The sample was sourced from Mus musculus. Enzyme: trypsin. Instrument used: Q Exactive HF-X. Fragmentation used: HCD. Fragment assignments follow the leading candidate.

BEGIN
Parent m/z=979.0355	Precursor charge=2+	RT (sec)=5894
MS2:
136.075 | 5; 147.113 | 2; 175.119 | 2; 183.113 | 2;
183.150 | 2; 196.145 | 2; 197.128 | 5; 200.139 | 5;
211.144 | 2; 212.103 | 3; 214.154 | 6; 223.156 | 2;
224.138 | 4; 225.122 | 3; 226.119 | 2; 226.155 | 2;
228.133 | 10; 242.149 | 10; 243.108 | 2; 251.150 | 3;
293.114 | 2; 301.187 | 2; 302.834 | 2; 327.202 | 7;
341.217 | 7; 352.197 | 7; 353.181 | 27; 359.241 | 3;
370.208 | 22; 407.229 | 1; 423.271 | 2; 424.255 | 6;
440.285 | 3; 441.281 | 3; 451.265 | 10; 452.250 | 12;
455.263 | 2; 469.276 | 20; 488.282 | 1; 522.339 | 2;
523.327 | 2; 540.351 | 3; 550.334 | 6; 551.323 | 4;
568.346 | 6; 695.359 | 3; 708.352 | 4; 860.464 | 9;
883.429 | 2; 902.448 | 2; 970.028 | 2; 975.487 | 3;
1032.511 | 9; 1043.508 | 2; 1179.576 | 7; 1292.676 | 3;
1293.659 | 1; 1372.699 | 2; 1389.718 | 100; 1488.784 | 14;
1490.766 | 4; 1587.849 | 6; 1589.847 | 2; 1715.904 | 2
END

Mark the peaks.
y1 175.119 | y3 359.241 | y4 488.282 | y7 860.464 | y8 975.487 | y9 1032.511 | y10 1179.576 | y11 1292.676 | y12 1389.718 | y12²⁺ 695.359 | y13 1488.784 | y14 1587.849 | y15 1715.904 | b2 242.149 | b3 370.208 | b4 469.276 | b5 568.346 | y12-NH3 1372.699 | b2-H2O 224.138 | b2-NH3 225.122 | b3-H2O 352.197 | b3-NH3 353.181 | b4-H2O 451.265 | b4-NH3 452.250 | b5-H2O 550.334 | b5-NH3 551.323 | a2 214.154 | a4 441.281 | a5 540.351 | precursor-H2O²⁺ 970.028 | PL-CO internal 183.150 | VP internal 197.128 | QV-CO internal 200.139 | PL internal 211.144 | QV internal 228.133 | QVV internal 327.202 | LQV internal 341.217 | QVVP internal 424.255 | LQVV internal 440.285

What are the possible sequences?
QLQVVPLFGDMQIELAR
P(correct): 0.99
Lower-ranked matches: none

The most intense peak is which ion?
m/z 1389.718 is identified as y12, representing the last 12 residues (PLFGDMQIELAR), charge 1+.

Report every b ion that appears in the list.
b2, b3, b4 and b5.

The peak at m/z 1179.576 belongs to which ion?
The ion y10 accounts for m/z 1179.576: the last 10 residues (FGDMQIELAR), charge 1+.

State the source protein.
Cytoplasmic FMR1-interacting protein 1 (Cyfip1, Q7TMB8), residues 301 to 317; it is shared, with other genes numbering 1.